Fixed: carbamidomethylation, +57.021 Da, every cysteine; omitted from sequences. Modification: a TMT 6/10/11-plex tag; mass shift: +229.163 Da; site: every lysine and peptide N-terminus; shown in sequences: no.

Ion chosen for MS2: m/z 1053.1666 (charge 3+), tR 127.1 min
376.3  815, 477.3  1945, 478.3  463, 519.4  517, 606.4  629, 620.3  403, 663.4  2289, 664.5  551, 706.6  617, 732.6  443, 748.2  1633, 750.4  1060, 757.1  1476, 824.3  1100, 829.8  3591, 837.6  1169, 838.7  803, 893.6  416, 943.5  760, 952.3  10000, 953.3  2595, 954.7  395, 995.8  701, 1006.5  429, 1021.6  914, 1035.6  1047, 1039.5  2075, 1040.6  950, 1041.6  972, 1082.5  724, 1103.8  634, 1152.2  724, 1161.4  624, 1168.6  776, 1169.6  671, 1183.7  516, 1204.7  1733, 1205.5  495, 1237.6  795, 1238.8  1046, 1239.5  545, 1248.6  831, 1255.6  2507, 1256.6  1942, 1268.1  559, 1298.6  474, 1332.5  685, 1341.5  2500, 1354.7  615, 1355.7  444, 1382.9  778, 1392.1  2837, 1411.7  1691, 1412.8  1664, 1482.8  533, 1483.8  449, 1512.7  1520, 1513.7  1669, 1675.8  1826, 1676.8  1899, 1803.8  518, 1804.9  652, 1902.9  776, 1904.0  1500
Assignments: y1+ 376.3; y2+ 477.3; y3+ 606.4; y4+ 663.4; y5+ 750.4; y6+ 837.6; y8+ 1039.5; y9+ 1168.6; y10+ 1255.6; y11+ 1354.7; y12+ 1482.8; b3+ 519.4; b4+ 620.3; b6+ 824.3; b8+ 1082.5; b9+ 1183.7; b10+ 1298.6; b11+ 1411.7; b12+ 1512.7; b12++ 757.1; b13+ 1675.8; b14+ 1803.8; b15+ 1902.9; b15++ 952.3; b16++ 995.8; b18++ 1103.8; b20++ 1204.7; b23++ 1341.5; b24++ 1392.1; y8-H2O+ 1021.6; y10-H2O+ 1237.6; b12-H2O++ 748.2; b13-H2O++ 829.8; b14-H2O++ 893.6; b19-H2O++ 1152.2; y2+ iso1 478.3; y4+ iso1 664.5; y8+ iso1 1040.6; y9+ iso1 1169.6; y10+ iso1 1256.6; b11+ iso1 1412.8; y12+ iso1 1483.8; b12+ iso1 1513.7; b13+ iso1 1676.8; b14+ iso1 1804.9
Peptide candidates:
- MSATGFEETDLTYQVSESDSSGETK: 0.99
Elemental formula: C127[13C]8H211N29[15N]2O53S
Calculated monoisotopic mass: 3156.4698 Da
Mass error: +2.6 ppm
Share of listed intensity explained: 80%
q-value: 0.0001
From protein: Serum response factor (SRF, P11831)
Position in protein: 236-260
Taxon: Homo sapiens
Measured neutral mass: 3156.478 Da

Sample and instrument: Sample from Homo sapiens. Sample details: run type: fraction series; strain: Jurkat; material: cells; health: T-cell acute lymphoblastic leukemia cell line; time: 4 hours; tmt channels: vehicle (DMSO) x3, ALV1 1 µM, ALV2 1 µM; fraction: 10. Protease for the digest: trypsin. How were the spectra acquired? On Orbitrap Fusion Lumos, using CID. MS2 resolution: low (0.5 m/z tolerance).